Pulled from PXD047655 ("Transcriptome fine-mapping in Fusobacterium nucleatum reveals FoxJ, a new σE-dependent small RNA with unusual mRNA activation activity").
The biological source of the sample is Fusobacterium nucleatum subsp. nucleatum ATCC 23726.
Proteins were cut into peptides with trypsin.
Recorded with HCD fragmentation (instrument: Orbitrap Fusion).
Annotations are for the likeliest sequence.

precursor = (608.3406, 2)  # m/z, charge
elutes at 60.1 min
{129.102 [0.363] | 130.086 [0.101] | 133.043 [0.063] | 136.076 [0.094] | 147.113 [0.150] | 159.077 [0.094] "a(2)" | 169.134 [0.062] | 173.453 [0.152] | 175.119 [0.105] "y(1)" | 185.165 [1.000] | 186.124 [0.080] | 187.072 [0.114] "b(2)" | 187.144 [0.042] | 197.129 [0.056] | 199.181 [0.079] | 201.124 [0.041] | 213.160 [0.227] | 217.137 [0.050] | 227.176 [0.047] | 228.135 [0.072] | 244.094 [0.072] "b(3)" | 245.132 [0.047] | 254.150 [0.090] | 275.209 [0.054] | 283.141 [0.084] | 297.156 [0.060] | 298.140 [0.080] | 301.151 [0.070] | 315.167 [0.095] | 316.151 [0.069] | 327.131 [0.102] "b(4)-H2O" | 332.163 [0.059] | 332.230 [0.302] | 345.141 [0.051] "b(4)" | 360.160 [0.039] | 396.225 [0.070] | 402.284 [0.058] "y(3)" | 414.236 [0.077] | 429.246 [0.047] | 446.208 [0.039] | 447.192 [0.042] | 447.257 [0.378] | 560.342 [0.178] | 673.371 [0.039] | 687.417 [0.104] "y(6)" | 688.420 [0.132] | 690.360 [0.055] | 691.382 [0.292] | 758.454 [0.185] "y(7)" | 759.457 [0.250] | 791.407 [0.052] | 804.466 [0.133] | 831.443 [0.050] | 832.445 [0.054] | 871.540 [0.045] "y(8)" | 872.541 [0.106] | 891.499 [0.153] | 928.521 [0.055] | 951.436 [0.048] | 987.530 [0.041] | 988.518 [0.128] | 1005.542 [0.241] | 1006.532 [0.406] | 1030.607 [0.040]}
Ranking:
- DAGTIAGLDVKR [90%]
Formula: C51H90N16O18
Monoisotopic mass: 1214.6619 Da
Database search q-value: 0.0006
Protein's organism: Fusobacterium nucleatum
Observed mass: 1214.667 Da